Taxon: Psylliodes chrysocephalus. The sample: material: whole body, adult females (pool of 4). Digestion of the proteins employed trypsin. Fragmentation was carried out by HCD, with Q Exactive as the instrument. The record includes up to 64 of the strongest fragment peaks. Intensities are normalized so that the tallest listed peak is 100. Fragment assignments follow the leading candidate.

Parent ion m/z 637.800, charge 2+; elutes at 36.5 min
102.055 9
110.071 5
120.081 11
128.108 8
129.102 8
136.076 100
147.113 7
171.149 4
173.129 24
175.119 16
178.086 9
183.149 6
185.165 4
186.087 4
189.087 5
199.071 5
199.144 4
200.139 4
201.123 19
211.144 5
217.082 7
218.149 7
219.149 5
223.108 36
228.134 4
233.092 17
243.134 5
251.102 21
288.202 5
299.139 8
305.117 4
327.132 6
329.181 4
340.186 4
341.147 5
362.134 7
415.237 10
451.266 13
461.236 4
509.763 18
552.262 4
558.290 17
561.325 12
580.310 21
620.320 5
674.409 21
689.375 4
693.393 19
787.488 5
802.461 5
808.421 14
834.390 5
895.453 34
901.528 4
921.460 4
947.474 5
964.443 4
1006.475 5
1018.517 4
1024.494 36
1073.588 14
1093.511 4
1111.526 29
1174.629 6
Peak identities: 102.055 (immonium E); 136.076 (immonium Y); 175.119 (y1); 189.087 (int(SE-CO)); 199.071 (int(SE-H2O)); 217.082 (int(SE)); 223.108 (a2); 233.092 (b2-H2O); 243.134 (int(IE)); 251.102 (b2); 288.202 (y2); 362.134 (b3-H2O); 451.266 (y3); 580.310 (y4); 693.393 (y5); 808.421 (y6); 895.453 (y7); 1006.475 (y8-H2O); 1024.494 (y8); 1093.511 (y9-H2O); 1111.526 (y9)
Call: YSESDIEYLR 0.99
Matched intensity: 56% | Bonds covered: 9 of 9 | Protein match: Nicotinate phosphoribosyltransferase (PSYICH_LOCUS2535, A0A9P0G5T0) | Species: Psylliodes chrysocephalus | Precursor neutral mass: 1273.585 Da | Residues whose order the peaks leave open: none
Probable second peptide in the scan: VTGDNIITIEAK, 2+, precursor 637.35. Ions: 147.113 (y1); 201.123 (b2); 218.149 (y2); 561.325 (y5); 674.409 (y6); 787.488 (y7); 1073.588 (y10); 1174.629 (y11)